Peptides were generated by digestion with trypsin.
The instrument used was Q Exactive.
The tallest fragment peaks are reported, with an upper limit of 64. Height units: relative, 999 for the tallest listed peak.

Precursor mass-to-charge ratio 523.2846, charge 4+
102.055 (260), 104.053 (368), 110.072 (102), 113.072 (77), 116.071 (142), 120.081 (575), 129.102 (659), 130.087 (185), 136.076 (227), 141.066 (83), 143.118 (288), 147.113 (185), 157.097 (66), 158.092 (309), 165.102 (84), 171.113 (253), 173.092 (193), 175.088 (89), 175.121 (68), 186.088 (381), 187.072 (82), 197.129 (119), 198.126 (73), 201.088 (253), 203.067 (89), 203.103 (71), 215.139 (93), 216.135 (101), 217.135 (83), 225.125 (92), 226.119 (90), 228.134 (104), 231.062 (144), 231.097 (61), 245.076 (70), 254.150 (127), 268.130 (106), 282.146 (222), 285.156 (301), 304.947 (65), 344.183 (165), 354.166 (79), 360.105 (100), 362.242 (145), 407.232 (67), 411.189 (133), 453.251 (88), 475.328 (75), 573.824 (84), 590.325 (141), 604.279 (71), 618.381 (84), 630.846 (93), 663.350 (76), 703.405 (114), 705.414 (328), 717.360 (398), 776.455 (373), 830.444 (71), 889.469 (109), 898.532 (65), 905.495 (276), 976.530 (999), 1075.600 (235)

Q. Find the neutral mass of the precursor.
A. M = (m/z − 1.00728) × 4 = 2089.109 Da.

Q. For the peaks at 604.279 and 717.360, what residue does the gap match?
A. Taking the difference yields 113.081, in agreement with leucine or isoleucine (L/I), residue mass 113.084.

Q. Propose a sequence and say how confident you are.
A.
- MNKTELINAVAEASE[Methyl]LSKK | fairly confident

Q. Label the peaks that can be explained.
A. 102.055 -> imm(E); 104.053 -> imm(M); 129.102 -> y1-18; 130.087 -> y1-17; 147.113 -> y1; 285.156 -> NAV internal; 344.183 -> TEL internal; 362.242 -> y3; 453.251 -> y8^2; 475.328 -> y4; 573.824 -> y11^2; 604.279 -> b5; 618.381 -> y5; 630.846 -> y12^2; 705.414 -> y6; 717.360 -> b6; 776.455 -> y7; 830.444 -> b7; 905.495 -> y8; 976.530 -> y9; 1075.600 -> y10

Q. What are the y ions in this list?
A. y1, y3, y4, y5, y6, y7, y8, y9, y10, y11 and y12.

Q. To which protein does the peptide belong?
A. DNA-binding protein HU 1 (hbs, P08821), residues 1 to 19.